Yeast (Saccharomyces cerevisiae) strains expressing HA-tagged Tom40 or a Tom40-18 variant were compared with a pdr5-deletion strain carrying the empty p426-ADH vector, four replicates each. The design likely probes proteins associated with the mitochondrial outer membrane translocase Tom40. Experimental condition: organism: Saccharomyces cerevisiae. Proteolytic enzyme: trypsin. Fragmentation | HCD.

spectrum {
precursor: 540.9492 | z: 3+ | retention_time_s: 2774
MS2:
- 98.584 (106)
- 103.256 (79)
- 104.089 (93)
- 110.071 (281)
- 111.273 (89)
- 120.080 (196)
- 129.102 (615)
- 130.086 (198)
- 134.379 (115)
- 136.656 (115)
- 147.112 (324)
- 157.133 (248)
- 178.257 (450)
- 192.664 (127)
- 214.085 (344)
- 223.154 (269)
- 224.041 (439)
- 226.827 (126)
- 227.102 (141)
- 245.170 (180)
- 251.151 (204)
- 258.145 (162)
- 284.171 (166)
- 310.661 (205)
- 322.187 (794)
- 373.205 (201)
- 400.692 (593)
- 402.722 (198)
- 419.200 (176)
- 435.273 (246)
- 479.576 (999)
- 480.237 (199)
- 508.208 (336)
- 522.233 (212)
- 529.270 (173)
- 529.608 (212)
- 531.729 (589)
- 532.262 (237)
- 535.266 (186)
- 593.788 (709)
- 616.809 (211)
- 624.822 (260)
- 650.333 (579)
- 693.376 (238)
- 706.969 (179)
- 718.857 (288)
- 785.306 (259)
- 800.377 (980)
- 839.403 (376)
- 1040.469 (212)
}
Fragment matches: 110.071 -> imm. H; 129.102 -> y1-H2O; 130.086 -> y1-NH3; 147.112 -> y1; 157.133 -> a2; 223.154 -> internal LH-CO; 227.102 -> internal PE; 251.151 -> internal LH; 258.145 -> y2-H2O; 322.187 -> b3; 373.205 -> y3; 400.692 -> y7(2+); 402.722 -> b8-NH3(2+); 435.273 -> b4; 479.576 -> y13(3+); 535.266 -> prec-NH3(3+); 593.788 -> y11(2+); 624.822 -> b12(2+); 650.333 -> y12(2+); 693.376 -> b7; 718.857 -> y13(2+); 800.377 -> y7
Top hit: ALHISGNKPESNPEK
Reliability: almost certain
Modified residues: none | Theoretical neutral mass: 1619.8267 Da | Matched intensity: 58% | Cleavages seen: 7 of 14 | Observed mass: 1619.826 Da